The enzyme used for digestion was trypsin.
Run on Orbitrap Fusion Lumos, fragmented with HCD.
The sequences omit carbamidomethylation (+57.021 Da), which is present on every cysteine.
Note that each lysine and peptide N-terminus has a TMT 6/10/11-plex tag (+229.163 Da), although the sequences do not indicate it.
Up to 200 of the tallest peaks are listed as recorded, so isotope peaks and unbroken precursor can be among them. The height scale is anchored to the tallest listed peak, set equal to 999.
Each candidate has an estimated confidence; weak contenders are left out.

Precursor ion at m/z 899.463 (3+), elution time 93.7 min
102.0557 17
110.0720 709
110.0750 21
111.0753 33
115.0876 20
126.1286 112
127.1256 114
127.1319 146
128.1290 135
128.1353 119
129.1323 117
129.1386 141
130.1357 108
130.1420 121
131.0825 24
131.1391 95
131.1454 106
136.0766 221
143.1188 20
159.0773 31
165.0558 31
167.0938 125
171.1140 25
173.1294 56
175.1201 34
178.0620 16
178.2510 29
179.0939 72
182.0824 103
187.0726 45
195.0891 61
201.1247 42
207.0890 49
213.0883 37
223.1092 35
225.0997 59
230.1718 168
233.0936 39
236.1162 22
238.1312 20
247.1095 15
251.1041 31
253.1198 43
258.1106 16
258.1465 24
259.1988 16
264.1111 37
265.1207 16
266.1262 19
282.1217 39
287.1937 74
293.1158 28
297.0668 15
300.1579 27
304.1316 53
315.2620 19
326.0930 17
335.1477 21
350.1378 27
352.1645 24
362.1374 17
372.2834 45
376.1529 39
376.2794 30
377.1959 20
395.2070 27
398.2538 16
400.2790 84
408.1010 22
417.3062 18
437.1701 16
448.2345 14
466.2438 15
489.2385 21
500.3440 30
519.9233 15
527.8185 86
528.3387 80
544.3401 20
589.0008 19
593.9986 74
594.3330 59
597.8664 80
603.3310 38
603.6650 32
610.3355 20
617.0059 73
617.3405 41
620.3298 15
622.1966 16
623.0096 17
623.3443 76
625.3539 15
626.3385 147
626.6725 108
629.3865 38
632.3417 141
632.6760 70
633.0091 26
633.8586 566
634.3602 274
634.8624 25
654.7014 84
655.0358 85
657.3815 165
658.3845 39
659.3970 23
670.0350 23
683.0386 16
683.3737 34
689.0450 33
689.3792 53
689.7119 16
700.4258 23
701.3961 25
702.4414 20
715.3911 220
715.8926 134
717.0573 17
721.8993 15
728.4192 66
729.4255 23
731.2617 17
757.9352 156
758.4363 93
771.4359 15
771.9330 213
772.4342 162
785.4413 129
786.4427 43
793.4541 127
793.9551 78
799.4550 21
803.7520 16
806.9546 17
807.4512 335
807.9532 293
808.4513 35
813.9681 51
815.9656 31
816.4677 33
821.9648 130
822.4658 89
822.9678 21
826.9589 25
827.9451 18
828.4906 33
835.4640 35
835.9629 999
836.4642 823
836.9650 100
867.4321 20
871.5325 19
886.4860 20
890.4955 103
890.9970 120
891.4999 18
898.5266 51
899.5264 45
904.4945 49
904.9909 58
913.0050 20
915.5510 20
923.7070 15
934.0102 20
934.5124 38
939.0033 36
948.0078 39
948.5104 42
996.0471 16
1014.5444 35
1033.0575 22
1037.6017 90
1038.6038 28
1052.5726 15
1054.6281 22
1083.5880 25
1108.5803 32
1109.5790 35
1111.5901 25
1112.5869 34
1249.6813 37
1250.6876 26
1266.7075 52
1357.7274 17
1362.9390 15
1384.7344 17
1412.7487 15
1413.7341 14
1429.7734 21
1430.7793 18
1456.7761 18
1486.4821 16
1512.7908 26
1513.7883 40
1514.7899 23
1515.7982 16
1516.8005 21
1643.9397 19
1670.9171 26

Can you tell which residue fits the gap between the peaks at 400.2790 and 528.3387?
Difference 128.0597, in line with glutamine (Q) (residue mass 128.0586).

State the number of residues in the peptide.
Its length is 23 residues.

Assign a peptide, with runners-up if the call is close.
GLQEAGIRPDYLAGHSLGEYSAY (confidence 99%)

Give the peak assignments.
- imm E, 102.06
- imm H, 110.07
- imm H iso1, 111.08
- tag reporter, 126.13
- tag reporter, 127.13
- tag reporter, 127.13
- tag reporter, 128.13
- tag reporter, 128.14
- tag reporter, 129.13
- tag reporter, 129.14
- tag reporter, 130.14
- tag reporter, 130.14
- int(SA-CO), 131.08
- tag reporter, 131.14
- tag reporter, 131.15
- imm Y, 136.08
- int(GI-CO), 143.12
- int(SA), 159.08
- int(GH-CO), 167.09
- int(GI), 171.11
- int(SL-CO), 173.13
- y(1), 182.08
- int(GE), 187.07
- int(GH), 195.09
- int(SL), 201.12
- int(HS-H2O), 207.09
- int(PD), 213.09
- int(YS-CO), 223.11
- int(HS), 225.10
- tag ion, 230.17
- int(YS-H2O), 233.09
- int(YS), 251.10
- y(2), 253.12
- int(QE), 258.11
- int(SLG), 258.15
- a(1), 259.20
- int(GHS-H2O), 264.11
- int(EY-CO), 265.12
- int(AGH), 266.13
- int(GHS), 282.12
- b(1), 287.19
- int(EY), 293.12
- int(LGE), 300.16
- int(GEY), 350.14
- a(2), 372.28
- int(PDY), 376.15
- int(GHSL), 395.21
- int(AGIR), 398.25
- b(2), 400.28
- int(GEYS), 437.17
- int(PDYL), 489.24
- a(3), 500.34
- b(8)++, 527.82
- b(3), 528.34
- a(4), 629.39
- b(10)++, 633.86
- b(10)++ iso1, 634.36
- b(10)++ iso2, 634.86
- b(4), 657.38
- b(4) iso1, 658.38
- a(5), 700.43
- b(11)++, 715.39
- b(11)++ iso1, 715.89
- b(5), 728.42
- b(5) iso1, 729.43
- b(12)++, 771.93
- b(12)++ iso1, 772.43
- b(6), 785.44
- b(6) iso1, 786.44
- b(13)++, 807.45
- b(13)++ iso1, 807.95
- b(13)++ iso2, 808.45
- b(14)-H2O++, 826.96
- b(14)++, 835.96
- b(14)++ iso1, 836.46
- b(14)++ iso2, 836.97
- b(15)++, 904.49
- b(15)++ iso1, 904.99
- b(16)-H2O++, 939.00
- b(16)++, 948.01
- b(16)++ iso1, 948.51
- b(17)-NH3++, 996.05
- b(18)++, 1033.06
- b(8)-NH3, 1037.60
- b(8)-NH3 iso1, 1038.60
- b(8), 1054.63
- b(10)-NH3, 1249.68
- b(10)-NH3 iso1, 1250.69
- b(10), 1266.71
- b(11)-NH3, 1412.75
- b(11), 1429.77
- b(11) iso1, 1430.78
- b(14), 1670.92

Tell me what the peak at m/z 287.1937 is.
The signal at m/z 287.1937 corresponds to b(1), namely the first residue (G), charge 1+.

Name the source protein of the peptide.
Malonyl CoA-acyl carrier protein transacylase (Dhaf_3818, B8FRS4), residues 75 to 97.